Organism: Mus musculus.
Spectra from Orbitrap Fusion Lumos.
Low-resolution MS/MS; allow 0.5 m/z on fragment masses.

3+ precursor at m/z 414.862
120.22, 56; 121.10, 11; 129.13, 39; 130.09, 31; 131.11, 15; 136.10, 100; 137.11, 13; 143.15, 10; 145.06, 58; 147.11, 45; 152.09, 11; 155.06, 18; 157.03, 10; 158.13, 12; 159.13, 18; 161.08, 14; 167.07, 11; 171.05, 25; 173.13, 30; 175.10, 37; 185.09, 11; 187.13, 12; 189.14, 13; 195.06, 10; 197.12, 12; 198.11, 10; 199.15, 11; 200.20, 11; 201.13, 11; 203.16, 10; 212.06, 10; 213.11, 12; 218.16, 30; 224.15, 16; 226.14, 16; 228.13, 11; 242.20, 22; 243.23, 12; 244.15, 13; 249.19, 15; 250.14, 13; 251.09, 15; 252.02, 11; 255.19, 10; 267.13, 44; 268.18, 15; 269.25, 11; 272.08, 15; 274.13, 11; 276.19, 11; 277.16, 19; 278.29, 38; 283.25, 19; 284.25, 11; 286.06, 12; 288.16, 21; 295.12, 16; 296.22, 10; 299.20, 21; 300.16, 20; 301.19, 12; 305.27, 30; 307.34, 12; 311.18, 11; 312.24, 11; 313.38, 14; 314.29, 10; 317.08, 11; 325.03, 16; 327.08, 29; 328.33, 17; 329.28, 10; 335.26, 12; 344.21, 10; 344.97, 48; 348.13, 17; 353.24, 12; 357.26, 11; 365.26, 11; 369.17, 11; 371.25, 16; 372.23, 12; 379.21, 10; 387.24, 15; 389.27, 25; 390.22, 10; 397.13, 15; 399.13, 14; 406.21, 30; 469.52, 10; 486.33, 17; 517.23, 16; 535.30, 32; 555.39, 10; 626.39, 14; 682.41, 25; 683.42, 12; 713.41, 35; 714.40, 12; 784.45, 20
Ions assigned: 175.10 -> y1 +R | 288.16 -> y2 +L | 389.27 -> y3 +T | 486.33 -> y4 +P | 406.21 -> y7(2+) +SAS(+79.97) | 173.13 -> b2 +TA | 274.13 -> b3 +T | 555.39 -> y5-H3PO4 | 278.29 -> y5-H3PO4(2+) | 145.06 -> a2
Best match: TATSASAS(+79.97)PTLR (50%); alternatively TATSAS(+79.97)ASPTLR (30%); alternatively TATS(+79.97)ASASPTLR (15%)
Organism: Mus musculus